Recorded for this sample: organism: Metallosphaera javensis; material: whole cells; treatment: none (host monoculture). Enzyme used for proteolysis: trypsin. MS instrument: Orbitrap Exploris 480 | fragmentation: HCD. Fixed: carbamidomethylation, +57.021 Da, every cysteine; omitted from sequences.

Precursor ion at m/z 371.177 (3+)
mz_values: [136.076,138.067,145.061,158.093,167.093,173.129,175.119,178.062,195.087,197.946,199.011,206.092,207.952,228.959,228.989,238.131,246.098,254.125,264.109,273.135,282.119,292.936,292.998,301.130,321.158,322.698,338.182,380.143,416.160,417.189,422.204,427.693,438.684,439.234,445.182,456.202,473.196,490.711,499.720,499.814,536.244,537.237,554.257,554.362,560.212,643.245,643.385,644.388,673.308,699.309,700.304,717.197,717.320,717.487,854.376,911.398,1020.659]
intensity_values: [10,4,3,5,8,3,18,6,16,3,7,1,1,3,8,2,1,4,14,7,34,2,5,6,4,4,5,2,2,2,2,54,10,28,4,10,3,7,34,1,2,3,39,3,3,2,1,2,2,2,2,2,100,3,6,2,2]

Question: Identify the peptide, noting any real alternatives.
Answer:
* ISGHYDTYR: 99%

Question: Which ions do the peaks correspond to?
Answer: 136.076 imm. Y, 145.061 int SG, 158.093 y(1)-NH3, 167.093 int GH-CO, 173.129 a(2), 175.119 y(1), 195.087 int GH, 264.109 int SGH-H2O, 273.135 int HY-CO, 282.119 int SGH, 301.130 int HY, 321.158 y(2)-NH3, 338.182 y(2), 380.143 int YDT, 416.160 int HYD, 422.204 y(3)-NH3, 427.693 y(6) 2+, 439.234 y(3), 445.182 int SGHY, 456.202 y(7) 2+, 490.711 y(8)-H2O 2+, 499.720 y(8) 2+, 536.244 y(4)-H2O, 554.257 y(4), 699.309 y(5)-H2O, 717.320 y(5), 854.376 y(6), 911.398 y(7)

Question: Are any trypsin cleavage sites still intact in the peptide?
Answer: None.